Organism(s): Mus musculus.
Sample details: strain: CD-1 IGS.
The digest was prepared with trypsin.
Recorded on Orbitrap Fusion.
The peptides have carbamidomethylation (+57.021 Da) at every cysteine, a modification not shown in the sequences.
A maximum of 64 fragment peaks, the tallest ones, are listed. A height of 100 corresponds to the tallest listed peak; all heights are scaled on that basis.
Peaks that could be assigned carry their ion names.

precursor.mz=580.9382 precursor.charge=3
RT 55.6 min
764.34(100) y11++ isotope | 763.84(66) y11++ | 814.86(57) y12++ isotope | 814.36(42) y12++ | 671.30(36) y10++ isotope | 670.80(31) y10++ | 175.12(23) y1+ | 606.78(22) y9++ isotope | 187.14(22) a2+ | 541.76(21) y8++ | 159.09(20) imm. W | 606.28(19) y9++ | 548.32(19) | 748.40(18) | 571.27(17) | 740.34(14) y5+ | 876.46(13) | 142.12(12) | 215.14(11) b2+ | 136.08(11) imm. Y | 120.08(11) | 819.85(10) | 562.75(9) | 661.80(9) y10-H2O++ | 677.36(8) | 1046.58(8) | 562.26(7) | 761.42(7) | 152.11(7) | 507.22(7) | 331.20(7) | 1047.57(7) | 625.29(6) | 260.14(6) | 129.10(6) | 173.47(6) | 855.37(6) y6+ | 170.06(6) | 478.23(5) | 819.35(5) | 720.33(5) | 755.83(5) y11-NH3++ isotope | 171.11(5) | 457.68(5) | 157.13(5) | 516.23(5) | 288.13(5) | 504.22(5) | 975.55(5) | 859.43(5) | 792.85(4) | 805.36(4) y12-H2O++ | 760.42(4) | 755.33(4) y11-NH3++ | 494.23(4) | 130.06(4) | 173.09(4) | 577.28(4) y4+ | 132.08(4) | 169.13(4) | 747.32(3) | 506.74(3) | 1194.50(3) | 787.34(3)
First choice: LTWEEARDYCLER, firm, 99%
Modifications: only the fixed ones | Formula: C75H113N21O25S | Calculated mass: 1739.7937 Da | Precursor error: -0.5 ppm | Explained intensity: 64% | Bonds covered: 9 of 12 | Protein: Brevican core protein (Bcan, Q61361) | Organism: Mus musculus
Likely interfering peptide: LGIQAEPLYR [z=2] - 171.11: b2+; 548.32: y4+; 677.36: y5+; 748.40: y6+; 876.46: y7+